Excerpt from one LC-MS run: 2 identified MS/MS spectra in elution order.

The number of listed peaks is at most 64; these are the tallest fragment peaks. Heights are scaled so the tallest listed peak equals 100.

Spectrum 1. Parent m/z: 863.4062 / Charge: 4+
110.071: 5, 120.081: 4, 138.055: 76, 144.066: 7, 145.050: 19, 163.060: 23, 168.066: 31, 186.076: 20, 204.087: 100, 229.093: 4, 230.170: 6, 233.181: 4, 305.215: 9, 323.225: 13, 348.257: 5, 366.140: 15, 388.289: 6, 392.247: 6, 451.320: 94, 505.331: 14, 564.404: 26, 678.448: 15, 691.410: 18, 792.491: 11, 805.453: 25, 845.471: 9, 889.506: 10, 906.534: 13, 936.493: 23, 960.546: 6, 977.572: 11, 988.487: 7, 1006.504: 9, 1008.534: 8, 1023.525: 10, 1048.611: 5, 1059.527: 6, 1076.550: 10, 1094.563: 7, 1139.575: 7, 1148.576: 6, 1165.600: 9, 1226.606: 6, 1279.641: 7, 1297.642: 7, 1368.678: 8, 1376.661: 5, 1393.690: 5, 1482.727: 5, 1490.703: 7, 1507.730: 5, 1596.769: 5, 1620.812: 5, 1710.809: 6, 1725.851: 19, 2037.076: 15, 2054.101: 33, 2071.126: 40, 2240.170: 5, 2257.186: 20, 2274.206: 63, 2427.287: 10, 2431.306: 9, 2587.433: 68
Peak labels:
204.087: HexNAc oxonium
451.320: y1
138.055: HexNAc fragment oxonium
2274.206: Y1
2071.126: Y0
168.066: HexNAc-2H2O oxonium
564.404: y2
805.453: b4
936.493: b5
186.076: HexNAc-H2O oxonium
691.410: b3
678.448: y3
366.140: HexHexNAc oxonium
505.331: b2
906.534: y5
977.572: y6
792.491: y4
1076.550: b7-H2O
889.506: y5-NH3
1023.525: b6
1006.504: b6-NH3
1165.600: b8
305.215: cleaved tag
1279.641: b9
1490.703: b11-NH3
144.066: HexNAc fragment oxonium
1094.563: b7
988.487: Y5(3+)
960.546: y6-NH3
1148.576: b8-NH3
392.247: b1
1048.611: y7
1507.730: b11
1376.661: b10-NH3
1393.690: b10
1620.812: b12
229.093: internal-NN
Proposed peptides:
  [+304.2071]-SLWN[+1378.4757]MSAANNNIK[+304.2071] selected as M+1 (prob. 90%)
PTMs: a TMTpro tag on the N-terminus, an N-glycan of composition HexNAc2Hex6 on N4 and a TMTpro tag on K13
Calculated monoisotopic mass: 3448.5934 Da
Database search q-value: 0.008
Residues whose order the peaks leave open: none

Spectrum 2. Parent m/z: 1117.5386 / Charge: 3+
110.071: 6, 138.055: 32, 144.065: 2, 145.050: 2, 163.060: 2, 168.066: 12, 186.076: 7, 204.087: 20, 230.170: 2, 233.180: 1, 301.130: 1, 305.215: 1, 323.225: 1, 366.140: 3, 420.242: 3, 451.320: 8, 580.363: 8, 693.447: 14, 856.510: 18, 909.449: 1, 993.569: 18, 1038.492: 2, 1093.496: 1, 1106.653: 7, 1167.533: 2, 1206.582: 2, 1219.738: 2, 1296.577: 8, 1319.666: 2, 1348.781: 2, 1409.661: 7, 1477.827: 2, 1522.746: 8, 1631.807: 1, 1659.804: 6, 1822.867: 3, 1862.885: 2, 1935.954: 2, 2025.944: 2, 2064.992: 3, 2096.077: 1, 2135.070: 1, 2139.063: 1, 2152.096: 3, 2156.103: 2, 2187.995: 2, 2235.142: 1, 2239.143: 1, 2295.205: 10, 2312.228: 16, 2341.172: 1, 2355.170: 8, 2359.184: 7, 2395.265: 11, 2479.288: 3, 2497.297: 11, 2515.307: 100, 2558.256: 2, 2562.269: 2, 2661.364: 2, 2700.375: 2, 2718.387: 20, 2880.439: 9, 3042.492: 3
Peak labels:
2515.307: Y1
138.055: HexNAc fragment oxonium
204.087: HexNAc oxonium
2718.387: Y2
856.510: y4
993.569: y5
2312.228: Y0
693.447: y3
168.066: HexNAc-2H2O oxonium
2880.439: Y3
451.320: y1
580.363: y2
1106.653: y6
186.076: HexNAc-H2O oxonium
110.071: imm(H)
3042.492: Y4
420.242: b1
366.140: HexHexNAc oxonium
2661.364: Y1+Fuc
1219.738: y7
144.065: HexNAc fragment oxonium
1477.827: y9
1319.666: b9
1348.781: y8
1206.582: b8
305.215: cleaved tag
1093.496: b7
301.130: internal-HY
Proposed peptides:
  [+304.2071]-DN[+1038.3751]ATEEEILHYLEK[+304.2071] (prob. 90%)
PTMs: a TMTpro tag on the N-terminus, an N-glycan of composition HexNAc2Hex3Fuc1 on N2 and a TMTpro tag on K14
Calculated monoisotopic mass: 3349.5944 Da
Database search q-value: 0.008
Residues whose order the peaks leave open: N2-E5

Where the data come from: The sample is from Rattus norvegicus. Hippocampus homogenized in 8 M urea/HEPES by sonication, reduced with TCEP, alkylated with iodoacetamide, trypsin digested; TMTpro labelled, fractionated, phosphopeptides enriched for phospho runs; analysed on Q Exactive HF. Digestion: trypsin. These spectra were measured on Q Exactive HF.